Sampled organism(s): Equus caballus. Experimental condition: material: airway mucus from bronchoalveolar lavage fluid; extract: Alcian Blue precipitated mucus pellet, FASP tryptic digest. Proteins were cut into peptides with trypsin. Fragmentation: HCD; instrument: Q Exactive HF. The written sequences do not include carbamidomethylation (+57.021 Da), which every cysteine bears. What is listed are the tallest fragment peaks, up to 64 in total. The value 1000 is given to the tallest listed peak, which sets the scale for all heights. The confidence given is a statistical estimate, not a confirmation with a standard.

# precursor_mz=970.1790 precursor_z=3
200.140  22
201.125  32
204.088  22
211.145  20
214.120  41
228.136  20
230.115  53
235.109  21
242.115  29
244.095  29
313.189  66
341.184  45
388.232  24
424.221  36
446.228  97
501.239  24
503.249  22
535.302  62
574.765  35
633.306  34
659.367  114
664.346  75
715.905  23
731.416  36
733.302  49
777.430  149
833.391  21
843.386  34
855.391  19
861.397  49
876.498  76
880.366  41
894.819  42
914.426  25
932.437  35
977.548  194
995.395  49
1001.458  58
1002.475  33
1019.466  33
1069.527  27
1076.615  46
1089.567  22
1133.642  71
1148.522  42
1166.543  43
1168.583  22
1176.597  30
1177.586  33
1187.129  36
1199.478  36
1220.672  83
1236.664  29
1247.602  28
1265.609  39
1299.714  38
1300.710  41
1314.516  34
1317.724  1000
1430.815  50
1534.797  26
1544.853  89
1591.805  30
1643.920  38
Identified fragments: 388.232 (y3); 535.302 (y4); 664.346 (y5); 777.430 (y6); 876.498 (y7); 977.548 (y8); 1076.615 (y9); 1133.642 (y10); 1220.672 (y11); 1317.724 (y12); 659.367 (y12 2+); 1430.815 (y13); 715.905 (y13 2+); 1544.853 (y14); 1643.920 (y15); 503.249 (b5); 861.397 (b9); 932.437 (b10); 1019.466 (b11); 1166.543 (b12); 1265.609 (b13); 1591.805 (b16); 1299.714 (y12-H2O); 843.386 (b9-H2O); 914.426 (b10-H2O); 1001.458 (b11-H2O); 1148.522 (b12-H2O); 1247.602 (b13-H2O); 200.140 (int NL-CO); 201.125 (int VT); 211.145 (int LP); 214.120 (int VN); 228.136 (int NL); 230.115 (int TQ); 235.109 (int SF); 242.115 (int PSG); 313.189 (int VVN); 341.184 (int PSGV); 1300.710 (y12-H2O isotope)
Rank 1: SVTQSSDGVASFVVNLPSGVTVLEFNVR (prob. 99%)
Mods: none
Formula: C128H206N34O43
Calculated mass: 2907.4978 Da
Mass error: +6.0 ppm
Source protein: Complement C5 (C5, A0A9L0RMF3)
Protein positions: 409-436
Order not shown by the fragments: S1-S5, S6-V9, N26-R28